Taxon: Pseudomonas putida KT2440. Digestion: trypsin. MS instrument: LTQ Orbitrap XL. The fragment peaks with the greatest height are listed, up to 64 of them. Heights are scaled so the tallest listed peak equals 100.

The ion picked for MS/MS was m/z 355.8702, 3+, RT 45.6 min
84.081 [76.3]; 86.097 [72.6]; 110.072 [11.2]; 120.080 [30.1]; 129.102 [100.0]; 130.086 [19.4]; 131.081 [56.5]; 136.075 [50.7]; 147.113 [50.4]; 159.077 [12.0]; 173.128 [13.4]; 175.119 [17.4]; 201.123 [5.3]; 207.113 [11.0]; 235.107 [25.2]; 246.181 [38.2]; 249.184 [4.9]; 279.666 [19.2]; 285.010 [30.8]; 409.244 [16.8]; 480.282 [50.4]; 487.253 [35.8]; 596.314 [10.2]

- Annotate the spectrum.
  84.081 [immonium K-NH3] | 129.102 [y1-H2O] | 130.086 [y1-NH3] | 131.081 [a2] | 136.075 [immonium Y] | 147.113 [y1] | 159.077 [b2] | 207.113 [internal AY-CO] | 235.107 [internal AY] | 246.181 [y2] | 409.244 [y3] | 480.282 [y4] | 487.253 [b5]

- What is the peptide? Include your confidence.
  SAKEAVAYVK (prob. 99%)

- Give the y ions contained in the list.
  y1, y2, y3 and y4.